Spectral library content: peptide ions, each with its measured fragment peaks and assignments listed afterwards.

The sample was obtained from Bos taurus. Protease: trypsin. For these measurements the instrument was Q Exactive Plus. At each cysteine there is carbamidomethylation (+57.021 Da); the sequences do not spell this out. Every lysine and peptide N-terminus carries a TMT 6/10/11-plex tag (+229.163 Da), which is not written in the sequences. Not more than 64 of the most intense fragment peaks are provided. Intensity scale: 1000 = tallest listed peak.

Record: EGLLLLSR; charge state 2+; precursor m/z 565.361
BEGIN PEAKS
110.072 | 210
112.087 | 164 "immonium R-NH3"
113.071 | 47
115.087 | 77
116.071 | 142
120.081 | 141
133.086 | 824
136.076 | 83
158.092 | 288 "y1-NH3"
159.091 | 57
171.113 | 36 "int GL"
175.119 | 825 "y1"
175.156 | 60
177.111 | 131
188.159 | 92
199.180 | 69 "int LL-CO"
201.123 | 77 "int LS"
202.117 | 47
227.114 | 43
227.174 | 113 "int LL"
230.170 | 784 "whole tag"
245.124 | 252 "y2-NH3"
248.180 | 201
262.151 | 93 "y2"
284.197 | 170 "int GLL"
300.155 | 62
301.207 | 40 "y5++"
315.260 | 63
331.217 | 152 "a1"
343.254 | 113
344.196 | 37
358.206 | 107 "y3-NH3"
359.212 | 198 "b1"
375.235 | 42 "y3"
376.276 | 69
388.237 | 57 "a2"
397.279 | 44 "int GLLL"
402.293 | 43
416.233 | 185 "b2"
430.286 | 75
456.280 | 62
457.283 | 81
488.318 | 64 "y4"
501.324 | 178 "a3"
508.259 | 44
528.319 | 38
529.318 | 549 "b3"
543.334 | 57
556.355 | 232 "p-H2O++"
601.402 | 64 "y5"
614.404 | 92 "a4"
641.403 | 61
642.401 | 1000 "b4"
727.497 | 51
754.487 | 53 "y7-NH3"
755.486 | 522 "b5"
771.505 | 325 "y7"
868.572 | 118 "b6"
882.534 | 36
900.548 | 89
954.563 | 102
955.580 | 78
971.584 | 404
972.586 | 601
END PEAKS
Estimated confidence: 0.99

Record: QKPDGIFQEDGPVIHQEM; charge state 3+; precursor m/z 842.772
BEGIN PEAKS
101.071 | 68 "immonium Q"
110.071 | 1000 "immonium H"
120.081 | 256 "immonium F"
133.043 | 61
136.075 | 85
150.058 | 148 "y1"
155.093 | 101
159.092 | 60
166.060 | 64
169.133 | 107 "int PV-CO"
173.149 | 60
175.118 | 110
197.128 | 76 "int PV"
230.113 | 73 "int QE-CO"
230.170 | 501 "whole tag"
240.097 | 62 "int QE-H2O"
248.180 | 155
249.097 | 67
251.149 | 93 "int IH"
258.107 | 52 "int QE"
266.124 | 245 "int HQ"
276.135 | 55 "int FQ"
284.069 | 64
330.233 | 60 "a1"
344.248 | 52
358.229 | 106 "b1"
375.078 | 93
376.276 | 130
389.148 | 124 "y3-H2O"
407.160 | 52 "y3"
463.786 | 75
464.289 | 587 "b4++"
464.785 | 168
473.328 | 62
492.796 | 113 "b5++"
509.180 | 72
535.341 | 178
544.217 | 174 "y4"
549.342 | 177 "b6++"
622.870 | 175 "b7++"
686.399 | 54
686.903 | 135 "b8++"
704.372 | 66 "int PVIHQE"
707.385 | 60
713.063 | 65
715.486 | 136 "b2"
750.410 | 63
751.425 | 180 "b9++"
773.451 | 58
799.935 | 60 "b10-H2O++"
800.417 | 55 "b10-NH3++"
808.938 | 386 "b10++"
828.936 | 54 "b11-NH3++"
836.947 | 79
837.447 | 662 "b11++"
885.971 | 78 "b12++"
921.507 | 105
927.553 | 110 "b4"
934.996 | 70
935.505 | 210 "b13++"
992.037 | 63 "b14++"
1044.530 | 102
1074.551 | 333
1075.540 | 83
END PEAKS
Estimated confidence: 0.99

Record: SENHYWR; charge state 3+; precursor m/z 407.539
BEGIN PEAKS
110.071 | 1000 "immonium H"
112.087 | 45 "immonium R-NH3"
115.086 | 36
116.071 | 33
136.075 | 236 "immonium Y"
139.133 | 20
141.053 | 19
158.092 | 60 "y1-NH3"
159.091 | 68 "immonium W"
170.060 | 18
175.119 | 244 "y1"
176.159 | 28
188.160 | 19
190.061 | 32
191.081 | 55
193.633 | 83
212.046 | 18
212.628 | 28
217.070 | 19
227.101 | 22
230.170 | 242 "whole tag"
248.180 | 81
255.093 | 19
289.207 | 55 "a1"
317.202 | 178 "b1"
322.153 | 31 "int YW-CO"
322.191 | 20
326.169 | 22
326.666 | 137
327.144 | 37
327.664 | 22
331.162 | 68 "y4++"
335.177 | 47
340.663 | 37 "b4-NH3++"
344.171 | 37 "y2-NH3"
345.196 | 23
349.174 | 23 "b4++"
350.148 | 23 "int YW"
361.198 | 153 "y2"
362.152 | 26
362.195 | 21
371.153 | 27
376.274 | 82
384.245 | 20
385.913 | 20
401.862 | 34 "p-NH3+++"
418.242 | 85
446.244 | 150 "b2"
473.329 | 34
513.335 | 30
524.260 | 238 "y3"
532.289 | 77 "a3"
534.238 | 20
560.286 | 224 "b3"
661.315 | 27 "y4"
680.317 | 43 "b4-NH3"
697.343 | 27 "b4"
698.417 | 26
END PEAKS
Estimated confidence: 0.99